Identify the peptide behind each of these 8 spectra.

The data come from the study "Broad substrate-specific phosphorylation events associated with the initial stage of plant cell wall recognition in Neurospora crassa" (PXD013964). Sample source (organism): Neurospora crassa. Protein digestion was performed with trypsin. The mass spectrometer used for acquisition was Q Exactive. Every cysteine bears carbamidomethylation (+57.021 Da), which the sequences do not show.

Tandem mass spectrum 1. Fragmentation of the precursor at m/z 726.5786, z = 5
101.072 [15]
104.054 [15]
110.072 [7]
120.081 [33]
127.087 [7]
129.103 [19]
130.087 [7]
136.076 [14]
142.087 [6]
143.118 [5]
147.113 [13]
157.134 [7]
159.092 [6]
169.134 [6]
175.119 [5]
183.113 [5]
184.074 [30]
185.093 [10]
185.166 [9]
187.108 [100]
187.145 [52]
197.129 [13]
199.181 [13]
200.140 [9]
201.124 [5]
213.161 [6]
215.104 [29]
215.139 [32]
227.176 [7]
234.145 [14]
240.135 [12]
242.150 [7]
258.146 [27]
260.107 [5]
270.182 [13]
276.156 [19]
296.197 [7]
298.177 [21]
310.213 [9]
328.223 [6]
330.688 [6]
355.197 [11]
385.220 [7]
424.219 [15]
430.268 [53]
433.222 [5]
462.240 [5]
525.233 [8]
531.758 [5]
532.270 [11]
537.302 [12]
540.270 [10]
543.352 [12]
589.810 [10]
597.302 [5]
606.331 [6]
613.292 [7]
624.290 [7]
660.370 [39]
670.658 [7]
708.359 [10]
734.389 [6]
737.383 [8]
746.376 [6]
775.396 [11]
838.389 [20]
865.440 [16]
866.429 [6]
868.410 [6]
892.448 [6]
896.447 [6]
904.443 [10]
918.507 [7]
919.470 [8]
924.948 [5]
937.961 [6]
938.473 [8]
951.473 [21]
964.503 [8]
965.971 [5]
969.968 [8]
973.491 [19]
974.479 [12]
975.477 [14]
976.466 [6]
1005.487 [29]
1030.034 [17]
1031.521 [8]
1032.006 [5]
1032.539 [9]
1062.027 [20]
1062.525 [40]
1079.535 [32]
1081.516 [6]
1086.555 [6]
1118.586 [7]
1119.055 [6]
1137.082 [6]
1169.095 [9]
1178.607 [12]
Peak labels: 147.113 y1, 276.156 y2, 660.370 y5, 330.688 y5^2, 775.396 y6, 904.443 y7, 975.477 y8, 531.758 y9^2, 896.447 y15^2, 969.968 y16^2, 1005.487 y17^2, 670.658 y17^3, 1062.027 y18^2, 708.359 y18^3, 1169.095 y20^2, 215.104 b2, 838.389 b7, 951.473 b8, 1079.535 b9, 540.270 b9^2, 1178.607 b10, 589.810 b10^2, 129.103 y1-18, 130.087 y1-17, 258.146 y2-18, 973.491 y17-64^2, 1030.034 y18-64^2, 187.108 a2, 183.113 int(IS-18), 185.166 int(VL-28), 187.145 int(LT-28), 197.129 int(LT-18), 199.181 int(LL-28), 201.124 int(IS), 213.161 int(VL), 215.139 int(LT), 227.176 int(LL), 242.150 int(LQ), 260.107 int(MQ), 298.177 int(PIS), 310.213 int(LTL-18), 328.223 int(LTL), 385.220 int(DIR), 101.072 imm. Q, 104.054 imm. M, 110.072 imm. H, 120.081 imm. F, 1062.525 y18^2 13C
Peptide matches:
1. DVMQNHLLQVLTLLAM[Oxidation]ERPISFSAEDIRDEK as its M+1 isotope [very high, 99%]

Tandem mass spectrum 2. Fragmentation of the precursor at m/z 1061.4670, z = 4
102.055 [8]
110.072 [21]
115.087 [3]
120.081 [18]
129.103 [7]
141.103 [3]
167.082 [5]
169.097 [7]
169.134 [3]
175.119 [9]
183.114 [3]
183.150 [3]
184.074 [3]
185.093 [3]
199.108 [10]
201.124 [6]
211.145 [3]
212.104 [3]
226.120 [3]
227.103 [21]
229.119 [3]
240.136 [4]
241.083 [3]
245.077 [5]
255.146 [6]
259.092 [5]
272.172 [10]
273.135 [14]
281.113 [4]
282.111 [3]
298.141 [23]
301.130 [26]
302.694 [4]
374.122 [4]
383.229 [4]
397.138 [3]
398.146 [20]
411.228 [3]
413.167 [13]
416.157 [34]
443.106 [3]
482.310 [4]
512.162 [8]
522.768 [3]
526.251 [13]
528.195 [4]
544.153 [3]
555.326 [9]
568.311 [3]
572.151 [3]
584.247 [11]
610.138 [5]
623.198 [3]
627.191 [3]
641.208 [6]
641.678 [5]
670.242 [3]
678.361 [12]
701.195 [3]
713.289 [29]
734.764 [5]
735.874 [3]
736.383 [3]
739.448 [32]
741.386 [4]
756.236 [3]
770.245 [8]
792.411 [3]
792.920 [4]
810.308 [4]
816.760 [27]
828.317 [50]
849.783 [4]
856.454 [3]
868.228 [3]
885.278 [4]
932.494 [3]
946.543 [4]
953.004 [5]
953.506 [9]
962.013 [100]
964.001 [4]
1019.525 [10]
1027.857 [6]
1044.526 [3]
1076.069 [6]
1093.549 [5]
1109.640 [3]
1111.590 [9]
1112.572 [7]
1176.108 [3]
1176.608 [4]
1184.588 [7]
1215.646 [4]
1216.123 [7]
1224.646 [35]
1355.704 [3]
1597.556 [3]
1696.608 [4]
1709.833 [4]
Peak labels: 175.119 y1, 272.172 y2, 482.310 y4, 739.448 y7, 1109.640 y10, 555.326 y10^2, 1355.704 y12, 678.361 y12^2, 735.874 y13^2, 792.411 y14^2, 856.454 y15^2, 962.013 y17^2, 641.678 y17^3, 1019.525 y18^2, 1076.069 y19^2, 1111.590 y20^2, 741.386 y20^3, 1176.108 y21^2, 816.760 y22^3, 849.783 y23^3, 301.130 b2, 416.157 b3, 584.247 b5, 713.289 b6, 828.317 b7, 255.146 y2-17, 953.004 y17-18^2, 953.506 y17-17^2, 1216.123 y22-17^2, 398.146 b3-18, 810.308 b7-18, 670.242 b12-98^2, 734.764 b13-98^2, 1597.556 b14-98, 273.135 a2, 141.103 int(PA-28), 167.082 int(SP-18), 169.097 int(PA), 183.114 int(LS-18), 183.150 int(PL-28), 185.093 int(SP), 199.108 int(PE-28), 201.124 int(LS), 211.145 int(PL), 212.104 int(PN), 227.103 int(PE), 229.119 int(EV), 241.083 int(EE-18), 245.077 int(ED), 259.092 int(EE), 298.141 int(PAE), 374.122 int(DEE), 411.228 int(PEAI), 413.167 int(DPAE), 526.251 int(PEAID), 568.311 int(PNKID), 610.138 int(PS[Phospho]DDD), 102.055 imm. E, 110.072 imm. H, 792.920 y14^2 13C, 1176.608 y21^2 13C
Peptide matches:
1. HYDPAEDPS[Phospho]DDDEEVPEAIDPNKIDMDRVDGLSPLPR as its M+1 isotope [very high, 99%]

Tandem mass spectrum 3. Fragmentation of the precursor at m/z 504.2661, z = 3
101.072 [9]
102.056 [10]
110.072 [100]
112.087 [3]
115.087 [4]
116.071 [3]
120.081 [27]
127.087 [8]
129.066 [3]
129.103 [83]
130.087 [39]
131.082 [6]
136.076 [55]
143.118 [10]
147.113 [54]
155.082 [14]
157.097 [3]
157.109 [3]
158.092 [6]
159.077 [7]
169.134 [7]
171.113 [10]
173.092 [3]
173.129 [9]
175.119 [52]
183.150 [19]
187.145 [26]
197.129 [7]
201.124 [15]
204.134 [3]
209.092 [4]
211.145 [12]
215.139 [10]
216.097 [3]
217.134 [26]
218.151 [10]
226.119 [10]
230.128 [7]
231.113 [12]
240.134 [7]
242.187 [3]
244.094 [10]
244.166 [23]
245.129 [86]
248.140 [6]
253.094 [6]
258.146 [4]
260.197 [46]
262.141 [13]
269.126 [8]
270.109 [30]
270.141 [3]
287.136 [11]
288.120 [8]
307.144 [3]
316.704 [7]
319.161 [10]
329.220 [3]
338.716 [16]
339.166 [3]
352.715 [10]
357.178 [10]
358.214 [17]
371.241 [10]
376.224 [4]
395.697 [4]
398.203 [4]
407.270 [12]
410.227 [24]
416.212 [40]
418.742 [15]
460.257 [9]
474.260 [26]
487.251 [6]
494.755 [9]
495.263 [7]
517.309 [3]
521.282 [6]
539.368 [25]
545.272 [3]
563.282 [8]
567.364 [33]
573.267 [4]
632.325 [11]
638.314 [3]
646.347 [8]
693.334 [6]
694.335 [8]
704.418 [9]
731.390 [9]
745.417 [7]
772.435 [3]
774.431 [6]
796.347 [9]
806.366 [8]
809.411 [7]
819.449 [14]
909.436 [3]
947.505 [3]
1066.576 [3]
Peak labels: 147.113 y1, 262.141 y2, 319.161 y3, 416.212 y4, 563.282 y5, 806.366 y7, 215.139 b2, 371.241 b3, 567.364 b5, 704.418 b6, 352.715 b6^2, 819.449 b7, 410.227 b7^2, 947.505 b8, 474.260 b8^2, 129.103 y1-18, 130.087 y1-17, 398.203 y4-18, 545.272 y5-18, 197.129 b2-18, 187.145 a2, 539.368 a5, 270.109 int(PGD), 101.072 imm. Q, 110.072 imm. H, 112.087 imm. R-17, 120.081 imm. F
Peptide matches:
1. TIRPVHDQFPGDK as its M+1 isotope [very high, 99%]

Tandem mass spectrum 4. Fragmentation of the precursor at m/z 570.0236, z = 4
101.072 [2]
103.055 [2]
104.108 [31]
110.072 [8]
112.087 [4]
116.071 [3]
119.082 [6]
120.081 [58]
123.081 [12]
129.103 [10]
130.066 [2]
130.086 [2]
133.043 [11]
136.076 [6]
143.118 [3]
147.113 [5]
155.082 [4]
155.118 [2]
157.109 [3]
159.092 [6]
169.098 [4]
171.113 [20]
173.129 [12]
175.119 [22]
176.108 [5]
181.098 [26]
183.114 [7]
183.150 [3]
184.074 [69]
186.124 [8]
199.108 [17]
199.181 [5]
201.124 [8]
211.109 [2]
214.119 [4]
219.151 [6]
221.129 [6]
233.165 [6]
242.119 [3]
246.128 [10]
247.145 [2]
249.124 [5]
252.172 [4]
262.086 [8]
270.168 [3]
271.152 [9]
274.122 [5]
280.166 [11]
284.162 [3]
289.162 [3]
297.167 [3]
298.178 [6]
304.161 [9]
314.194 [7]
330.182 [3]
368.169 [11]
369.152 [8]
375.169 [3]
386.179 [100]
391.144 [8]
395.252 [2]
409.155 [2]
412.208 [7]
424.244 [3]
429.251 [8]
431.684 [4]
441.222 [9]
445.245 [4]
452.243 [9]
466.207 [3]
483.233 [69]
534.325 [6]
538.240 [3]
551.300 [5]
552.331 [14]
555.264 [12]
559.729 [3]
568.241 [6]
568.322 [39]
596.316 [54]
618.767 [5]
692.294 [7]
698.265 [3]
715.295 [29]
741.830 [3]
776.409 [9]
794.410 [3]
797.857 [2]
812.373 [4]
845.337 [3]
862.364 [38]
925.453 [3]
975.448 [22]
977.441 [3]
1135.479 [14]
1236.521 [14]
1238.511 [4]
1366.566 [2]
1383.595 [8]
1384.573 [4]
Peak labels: 175.119 y1, 304.161 y2, 441.222 y3, 555.264 y4, 715.295 y5, 862.364 y6, 431.684 y6^2, 975.448 y7, 1135.479 y8, 568.241 y8^2, 1236.521 y9, 618.767 y9^2, 1383.595 y10, 741.830 y11^2, 271.152 b2, 386.179 b3, 483.233 b4, 242.119 b4^2, 596.316 b5, 794.410 b7, 157.109 y1-18, 538.240 y4-17, 698.265 y5-17, 845.337 y6-17, 559.729 y8-17^2, 1366.566 y10-17, 368.169 b3-18, 369.152 b3-17, 466.207 b4-17, 776.409 b7-18, 568.322 a5, 171.113 int(PT-28), 173.129 int(TV-28), 181.098 int(PT-18), 183.114 int(TV-18), 199.108 int(PT), 201.124 int(TV), 219.151 int(VF-28), 221.129 int(FT-28), 246.128 int(CL-28), 247.145 int(VF), 249.124 int(FT), 262.086 int(TC), 274.122 int(CL), 280.166 int(PTV-18), 298.178 int(PTV), 375.169 int(TCL), 391.144 int(FTC-18), 409.155 int(FTC), 445.245 int(PTVF), 110.072 imm. H, 112.087 imm. R-17, 120.081 imm. F, 133.043 imm. C(cam)
Peptide matches:
1. RNDPLPTVFTCLFCNHER as its M+1 isotope [very high, 99%]

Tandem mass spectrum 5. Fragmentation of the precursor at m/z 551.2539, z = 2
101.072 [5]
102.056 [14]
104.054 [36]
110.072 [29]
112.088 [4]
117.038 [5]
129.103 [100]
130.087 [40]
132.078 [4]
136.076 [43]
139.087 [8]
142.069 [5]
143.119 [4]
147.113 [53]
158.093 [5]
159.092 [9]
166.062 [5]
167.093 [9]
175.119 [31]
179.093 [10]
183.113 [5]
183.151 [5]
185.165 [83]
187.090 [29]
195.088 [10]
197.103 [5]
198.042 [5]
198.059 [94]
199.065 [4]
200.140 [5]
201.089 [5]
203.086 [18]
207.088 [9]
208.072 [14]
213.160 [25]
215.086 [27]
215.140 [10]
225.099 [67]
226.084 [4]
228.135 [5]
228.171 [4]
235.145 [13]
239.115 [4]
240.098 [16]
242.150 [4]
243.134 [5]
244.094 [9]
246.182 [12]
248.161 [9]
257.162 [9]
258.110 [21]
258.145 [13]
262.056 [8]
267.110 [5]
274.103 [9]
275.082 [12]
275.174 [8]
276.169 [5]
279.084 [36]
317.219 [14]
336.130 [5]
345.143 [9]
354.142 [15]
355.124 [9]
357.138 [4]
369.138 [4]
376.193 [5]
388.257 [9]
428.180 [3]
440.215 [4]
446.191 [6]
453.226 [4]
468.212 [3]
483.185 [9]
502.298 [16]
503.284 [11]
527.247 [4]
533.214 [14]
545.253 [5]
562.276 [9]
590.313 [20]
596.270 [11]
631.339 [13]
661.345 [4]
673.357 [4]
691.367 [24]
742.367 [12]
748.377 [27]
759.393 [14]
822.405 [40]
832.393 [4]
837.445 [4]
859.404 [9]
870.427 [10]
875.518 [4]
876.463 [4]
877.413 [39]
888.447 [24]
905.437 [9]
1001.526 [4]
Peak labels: 175.119 y1, 376.193 y3, 562.276 y4, 661.345 y5, 748.377 y6, 877.413 y7, 225.099 b2, 354.142 b3, 158.093 y1-17, 545.253 y4-17, 859.404 y7-18, 207.088 b2-18, 336.130 b3-18, 197.103 a2, 102.056 imm. E, 110.072 imm. H, 112.088 imm. R-17, 159.092 imm. W
Peptide matches:
1. SHESVWNSR [very high, 99%]

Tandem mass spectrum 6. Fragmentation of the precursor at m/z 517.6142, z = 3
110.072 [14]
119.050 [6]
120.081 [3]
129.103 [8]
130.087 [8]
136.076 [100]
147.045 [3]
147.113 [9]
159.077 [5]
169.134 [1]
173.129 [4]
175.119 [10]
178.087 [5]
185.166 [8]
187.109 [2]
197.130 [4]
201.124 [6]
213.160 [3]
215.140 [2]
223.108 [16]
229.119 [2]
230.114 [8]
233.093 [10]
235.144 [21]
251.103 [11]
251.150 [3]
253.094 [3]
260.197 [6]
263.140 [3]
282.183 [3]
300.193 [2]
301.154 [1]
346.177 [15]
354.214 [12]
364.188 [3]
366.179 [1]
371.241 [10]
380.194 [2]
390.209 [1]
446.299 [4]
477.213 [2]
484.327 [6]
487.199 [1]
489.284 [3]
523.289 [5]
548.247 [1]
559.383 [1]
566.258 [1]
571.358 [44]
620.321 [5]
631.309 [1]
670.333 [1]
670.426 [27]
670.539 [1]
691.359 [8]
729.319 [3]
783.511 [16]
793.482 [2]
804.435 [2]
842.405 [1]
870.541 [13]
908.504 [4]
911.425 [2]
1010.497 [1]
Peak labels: 147.113 y1, 260.197 y2, 446.299 y4, 559.383 y5, 793.482 y7, 908.504 y8, 523.289 y9^2, 263.140 b2, 129.103 y1-18, 130.087 y1-17, 215.140 y4-17^2, 235.144 a2, 364.188 a3, 282.183 int(LSV-18), 300.193 int(LSV), 366.179 int(LHD), 380.194 int(ELH), 110.072 imm. H, 136.076 imm. Y
Peptide matches:
1. YVELHDAYLSVIK as its M+1 isotope [very high, 98%]

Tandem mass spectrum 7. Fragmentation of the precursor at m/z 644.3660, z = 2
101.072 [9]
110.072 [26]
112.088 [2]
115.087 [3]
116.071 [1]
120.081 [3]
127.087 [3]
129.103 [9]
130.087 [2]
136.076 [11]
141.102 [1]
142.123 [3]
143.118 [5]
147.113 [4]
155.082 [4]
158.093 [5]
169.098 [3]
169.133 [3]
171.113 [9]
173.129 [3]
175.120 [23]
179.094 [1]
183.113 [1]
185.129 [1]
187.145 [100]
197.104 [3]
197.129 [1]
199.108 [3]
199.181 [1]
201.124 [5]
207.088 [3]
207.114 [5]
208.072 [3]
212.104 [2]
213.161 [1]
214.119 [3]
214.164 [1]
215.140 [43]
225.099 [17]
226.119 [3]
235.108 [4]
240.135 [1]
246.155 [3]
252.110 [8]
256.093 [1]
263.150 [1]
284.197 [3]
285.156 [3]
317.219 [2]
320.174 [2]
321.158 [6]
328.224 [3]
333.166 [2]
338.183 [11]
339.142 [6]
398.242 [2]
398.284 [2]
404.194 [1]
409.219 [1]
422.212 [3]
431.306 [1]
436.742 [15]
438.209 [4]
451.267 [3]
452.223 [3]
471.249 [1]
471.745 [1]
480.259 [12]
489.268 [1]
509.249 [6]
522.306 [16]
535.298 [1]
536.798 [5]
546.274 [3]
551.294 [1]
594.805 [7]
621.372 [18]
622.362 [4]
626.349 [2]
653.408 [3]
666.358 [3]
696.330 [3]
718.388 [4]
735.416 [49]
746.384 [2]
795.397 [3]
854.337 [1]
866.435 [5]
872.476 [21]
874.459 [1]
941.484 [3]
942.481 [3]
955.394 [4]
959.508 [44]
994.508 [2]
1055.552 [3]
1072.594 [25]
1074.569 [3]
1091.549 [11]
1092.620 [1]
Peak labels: 175.120 y1, 338.183 y2, 451.267 y3, 522.306 y4, 621.372 y5, 735.416 y6, 872.476 y7, 436.742 y7^2, 959.508 y8, 480.259 y8^2, 1072.594 y9, 536.798 y9^2, 215.140 b2, 328.224 b3, 666.358 b6, 158.093 y1-17, 320.174 y2-18, 321.158 y2-17, 718.388 y6-17, 942.481 y8-17, 471.249 y8-18^2, 471.745 y8-17^2, 197.129 b2-18, 187.145 a2, 143.118 int(VA-28), 171.113 int(VA), 173.129 int(IS-28), 183.113 int(IS-18), 185.129 int(AI), 197.104 int(SH-28), 201.124 int(IS), 207.088 int(SH-18), 214.119 int(NV), 225.099 int(SH), 252.110 int(HN), 284.197 int(VAI), 285.156 int(NVA), 339.142 int(SHN), 398.242 int(NVAI), 438.209 int(SHNV), 452.223 int(ISHN), 110.072 imm. H, 112.088 imm. R-17, 136.076 imm. Y
Peptide matches:
1. TIISHNVAIYR as its M+1 isotope [very high, 99%]

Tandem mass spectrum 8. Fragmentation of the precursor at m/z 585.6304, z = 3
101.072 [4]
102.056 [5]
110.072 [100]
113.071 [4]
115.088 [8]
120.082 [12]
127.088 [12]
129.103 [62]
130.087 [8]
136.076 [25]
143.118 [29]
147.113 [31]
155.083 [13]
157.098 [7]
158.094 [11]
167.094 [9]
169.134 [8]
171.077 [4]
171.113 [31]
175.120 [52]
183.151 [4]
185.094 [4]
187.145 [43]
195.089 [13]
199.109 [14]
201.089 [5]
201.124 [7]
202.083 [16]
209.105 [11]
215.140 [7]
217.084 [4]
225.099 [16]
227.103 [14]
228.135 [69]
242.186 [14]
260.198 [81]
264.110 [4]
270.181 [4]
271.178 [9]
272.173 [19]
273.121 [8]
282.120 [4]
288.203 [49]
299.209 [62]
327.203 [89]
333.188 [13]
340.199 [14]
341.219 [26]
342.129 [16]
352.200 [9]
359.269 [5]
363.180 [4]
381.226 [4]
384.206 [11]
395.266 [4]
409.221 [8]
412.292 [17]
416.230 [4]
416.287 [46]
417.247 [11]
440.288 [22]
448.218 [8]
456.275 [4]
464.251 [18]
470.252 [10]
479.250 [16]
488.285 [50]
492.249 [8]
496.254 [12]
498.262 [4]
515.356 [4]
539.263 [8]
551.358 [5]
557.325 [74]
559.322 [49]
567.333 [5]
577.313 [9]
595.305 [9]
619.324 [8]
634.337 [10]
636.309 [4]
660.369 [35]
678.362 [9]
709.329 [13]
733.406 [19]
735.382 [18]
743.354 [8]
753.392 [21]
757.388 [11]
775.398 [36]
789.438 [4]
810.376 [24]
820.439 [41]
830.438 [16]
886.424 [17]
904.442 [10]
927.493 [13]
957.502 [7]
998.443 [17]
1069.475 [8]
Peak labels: 175.120 y1, 288.203 y2, 417.247 y3, 488.285 y4, 559.322 y5, 660.369 y6, 775.398 y7, 904.442 y8, 215.140 b2, 409.221 b4, 496.254 b5, 753.392 b8, 158.094 y1-17, 271.178 y2-17, 757.388 y7-18, 886.424 y8-18, 492.249 y9-18^2, 577.313 b6-18, 678.362 b7-18, 735.382 b8-18, 187.145 a2, 381.226 a4, 264.110 int(GHS-18), 282.120 int(GHS), 342.129 int(PED), 102.056 imm. E, 110.072 imm. H
Peptide matches:
1. TIGHSVTGPEDTAAELR as its M+1 isotope [very high, 99%]